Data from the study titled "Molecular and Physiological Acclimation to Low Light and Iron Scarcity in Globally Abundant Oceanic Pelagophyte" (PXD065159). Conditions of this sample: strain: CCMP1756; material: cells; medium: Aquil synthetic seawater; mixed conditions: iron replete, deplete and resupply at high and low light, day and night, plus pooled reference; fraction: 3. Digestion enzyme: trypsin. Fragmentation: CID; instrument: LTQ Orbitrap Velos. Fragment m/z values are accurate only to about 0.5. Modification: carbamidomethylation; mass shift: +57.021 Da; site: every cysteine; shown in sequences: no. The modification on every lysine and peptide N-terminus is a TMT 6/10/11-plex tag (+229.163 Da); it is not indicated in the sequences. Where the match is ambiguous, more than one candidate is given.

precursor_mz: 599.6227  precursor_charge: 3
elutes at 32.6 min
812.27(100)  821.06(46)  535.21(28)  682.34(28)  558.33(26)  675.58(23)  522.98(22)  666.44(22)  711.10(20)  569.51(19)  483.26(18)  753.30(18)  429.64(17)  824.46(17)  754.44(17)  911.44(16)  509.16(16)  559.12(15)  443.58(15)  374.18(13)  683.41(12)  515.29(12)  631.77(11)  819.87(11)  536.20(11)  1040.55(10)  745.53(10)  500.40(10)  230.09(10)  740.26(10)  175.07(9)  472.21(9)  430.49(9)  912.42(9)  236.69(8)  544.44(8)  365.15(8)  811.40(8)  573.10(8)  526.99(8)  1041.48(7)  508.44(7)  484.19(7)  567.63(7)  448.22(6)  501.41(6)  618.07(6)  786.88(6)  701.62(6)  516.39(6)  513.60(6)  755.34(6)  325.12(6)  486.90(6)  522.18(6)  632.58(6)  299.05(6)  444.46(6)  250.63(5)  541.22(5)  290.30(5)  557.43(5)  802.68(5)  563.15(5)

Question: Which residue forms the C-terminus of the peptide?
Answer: R (arginine).

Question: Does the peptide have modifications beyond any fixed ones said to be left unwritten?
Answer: No, there is none to report.

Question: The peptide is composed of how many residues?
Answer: Its length is 14 residues.

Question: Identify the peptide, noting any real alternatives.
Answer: RNPCEGTAFSASDR
How sure: confident

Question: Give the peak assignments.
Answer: 812.27 (b13++), 535.21 (y5), 682.34 (y6), 558.33 (b8++), 675.58 (b10++), 522.98 (b7++), 666.44 (b10-H2O++), 711.10 (b11++), 569.51 (a3), 483.26 (b2-NH3), 753.30 (y7), 911.44 (y9), 683.41 (y6 isotope), 631.77 (b9++), 536.20 (y5 isotope), 1040.55 (y10), 745.53 (b12-H2O++), 500.40 (b2), 175.07 (y1), 472.21 (b6++ or a2), 912.42 (y9 isotope), 1041.48 (y10 isotope), 484.19 (b2-NH3 isotope), 448.22 (y4), 250.63 (b2++)

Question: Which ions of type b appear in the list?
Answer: b2, b7, b8, b9, b10, b11 and b13.

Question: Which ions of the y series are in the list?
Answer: y1, y4, y5, y6, y7, y9 and y10.

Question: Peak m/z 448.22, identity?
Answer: m/z 448.22: y4, the last 4 residues (ASDR), charge 1+.

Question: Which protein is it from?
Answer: DUF4168 domain-containing protein (PCAL00307_LOCUS4683, A0A7S3ZP61), residues 91 to 104.